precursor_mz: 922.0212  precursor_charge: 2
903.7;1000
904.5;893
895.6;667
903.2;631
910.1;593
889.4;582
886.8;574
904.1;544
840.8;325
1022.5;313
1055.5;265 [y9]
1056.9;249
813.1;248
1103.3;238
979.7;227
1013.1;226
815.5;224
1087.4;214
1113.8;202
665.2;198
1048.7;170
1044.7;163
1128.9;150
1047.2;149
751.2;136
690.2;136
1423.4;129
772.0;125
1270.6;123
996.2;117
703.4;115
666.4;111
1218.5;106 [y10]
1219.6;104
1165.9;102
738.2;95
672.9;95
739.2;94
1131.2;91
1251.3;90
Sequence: (pyro)-QSLLSLYFEIIHGVLK (about even, 60%)

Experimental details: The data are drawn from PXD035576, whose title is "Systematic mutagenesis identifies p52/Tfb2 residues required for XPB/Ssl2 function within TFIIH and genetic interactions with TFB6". Sampled organism(s): Saccharomyces cerevisiae. Experimental condition: material: Rad3-protein A immunoprecipitate (TFIIH) from whole-cell extract; medium: CSM minus leucine; extract: IgG pull-down, TEV elution, trypsin digest. Proteolysis was carried out with trypsin. Run on Orbitrap Eclipse. Fragment tolerance: 0.5 m/z.